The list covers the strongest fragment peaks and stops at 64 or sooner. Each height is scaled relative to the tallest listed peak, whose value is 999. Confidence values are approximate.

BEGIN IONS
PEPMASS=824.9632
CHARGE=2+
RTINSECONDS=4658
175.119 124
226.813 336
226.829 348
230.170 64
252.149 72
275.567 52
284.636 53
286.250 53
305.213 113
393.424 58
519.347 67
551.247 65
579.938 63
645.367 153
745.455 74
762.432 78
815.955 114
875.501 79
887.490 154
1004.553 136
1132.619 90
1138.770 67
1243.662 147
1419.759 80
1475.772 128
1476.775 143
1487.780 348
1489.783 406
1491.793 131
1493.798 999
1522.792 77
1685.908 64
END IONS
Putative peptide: [+304.2071]-TLNELEQLTGAR
ID confidence: 99%
Modified residues: a TMTpro tag on the N-terminus; Elemental formula: C64[13C]7H122N18[15N]2O24; Precursor mass error: +0.1 ppm; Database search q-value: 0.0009
Matched peaks: 175.119: y1 +R, 645.367: y6, 887.490: y8 +LE, 1243.662: y11 +LNE, 519.347: b2 +[+304.2071]-TL, 762.432: b4 +NE, 875.501: b5 +L, 1004.553: b6 +E, 1132.619: b7 +Q, 815.955: parent-H2O++, 305.213: intact tag

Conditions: Enzymatic digestion was performed using trypsin. Data acquired on Orbitrap Fusion Lumos.